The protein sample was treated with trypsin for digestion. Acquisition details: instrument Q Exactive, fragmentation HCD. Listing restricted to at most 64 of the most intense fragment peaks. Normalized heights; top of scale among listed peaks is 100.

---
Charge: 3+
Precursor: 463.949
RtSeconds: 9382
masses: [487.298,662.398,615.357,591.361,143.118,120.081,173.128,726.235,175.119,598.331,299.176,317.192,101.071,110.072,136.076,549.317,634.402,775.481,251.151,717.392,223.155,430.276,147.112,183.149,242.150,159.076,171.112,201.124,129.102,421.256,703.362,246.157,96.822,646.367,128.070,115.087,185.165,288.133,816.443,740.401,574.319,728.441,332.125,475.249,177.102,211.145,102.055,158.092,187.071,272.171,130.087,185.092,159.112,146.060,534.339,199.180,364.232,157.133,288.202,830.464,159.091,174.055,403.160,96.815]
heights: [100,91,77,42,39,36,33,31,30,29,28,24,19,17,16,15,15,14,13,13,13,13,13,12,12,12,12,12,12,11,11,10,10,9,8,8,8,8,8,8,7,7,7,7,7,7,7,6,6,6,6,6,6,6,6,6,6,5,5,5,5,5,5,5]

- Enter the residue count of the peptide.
  14 residues in total.

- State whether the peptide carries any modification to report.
  No, none to report.

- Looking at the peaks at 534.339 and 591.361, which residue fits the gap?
  Here the gap is 57.022, a match for glycine (G) with its residue mass of 57.021.

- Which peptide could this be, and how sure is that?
  HIIGIGAIQGLAAR
Assignment confidence: confident

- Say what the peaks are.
    175.119 y1
  246.157 y2
  317.192 y3
  430.276 y4
  487.298 y5
  615.357 y6
  728.441 y7
  251.151 b2
  364.232 b3
  421.256 b4
  534.339 b5
  591.361 b6
  662.398 b7
  775.481 b8
  158.092 y1-NH3
  598.331 y6-NH3
  223.155 a2
  634.402 a7
  143.118 internal IG-CO
  171.112 internal IG
  242.150 internal IQ
  101.071 Imm-Q
  110.072 Imm-H

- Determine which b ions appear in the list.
  b2, b3, b4, b5, b6, b7 and b8.

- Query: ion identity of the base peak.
  m/z 487.298 = y5; the last 5 residues (GLAAR), charge 1+.